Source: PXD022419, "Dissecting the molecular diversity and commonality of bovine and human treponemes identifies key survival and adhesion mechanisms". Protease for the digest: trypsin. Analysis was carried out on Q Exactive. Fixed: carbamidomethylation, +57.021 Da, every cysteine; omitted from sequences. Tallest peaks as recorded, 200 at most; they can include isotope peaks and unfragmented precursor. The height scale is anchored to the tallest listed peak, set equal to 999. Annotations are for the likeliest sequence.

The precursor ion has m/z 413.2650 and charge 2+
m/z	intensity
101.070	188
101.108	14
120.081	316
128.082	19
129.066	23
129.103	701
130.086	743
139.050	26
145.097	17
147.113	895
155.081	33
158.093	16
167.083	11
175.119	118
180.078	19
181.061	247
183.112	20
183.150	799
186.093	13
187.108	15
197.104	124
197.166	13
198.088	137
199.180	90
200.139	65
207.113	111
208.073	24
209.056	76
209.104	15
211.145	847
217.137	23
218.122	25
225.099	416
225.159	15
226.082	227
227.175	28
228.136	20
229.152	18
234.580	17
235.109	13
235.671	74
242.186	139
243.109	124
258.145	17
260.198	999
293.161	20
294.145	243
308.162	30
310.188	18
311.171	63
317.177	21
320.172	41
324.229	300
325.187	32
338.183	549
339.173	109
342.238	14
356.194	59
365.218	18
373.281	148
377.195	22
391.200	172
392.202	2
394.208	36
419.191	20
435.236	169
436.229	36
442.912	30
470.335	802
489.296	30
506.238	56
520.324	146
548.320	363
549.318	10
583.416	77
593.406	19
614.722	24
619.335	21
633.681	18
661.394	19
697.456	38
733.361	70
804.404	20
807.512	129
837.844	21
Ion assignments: a1 at 101.07; immonium K at 101.11; y1-H2O at 129.10; y1-NH3 at 130.09; y1 at 147.11; internal LP-CO at 183.15; internal IL-CO at 199.18; internal NL-CO at 200.14; internal LP at 211.15; b2-H2O at 225.10; b2-NH3 at 226.08; internal IL at 227.18; internal NL at 228.14; y4++ at 235.67; y2-H2O at 242.19; b2 at 243.11; y2 at 260.20; internal LPI at 324.23; internal NLP at 325.19; b3-H2O at 338.18; b3 at 356.19; y3 at 373.28; b4-H2O at 435.24; y4 at 470.34; b5-H2O at 548.32; b5-H2O isotope at 549.32; y5 at 583.42; y6 at 697.46
Peptide call: QNLPILK
Reliability: 0.99
Other candidates: n/a
Molecular formula: C38H68N10O10; Calculated monoisotopic mass: 824.5120 Da; Precursor mass error: +4.2 ppm; Matched intensity: 75%; Bonds covered: 6 of 6; Source protein: Transketolase (tkt, A0A0B7GWP7); Location: 522-528; Measured neutral mass: 824.515 Da; Order taken from the database: none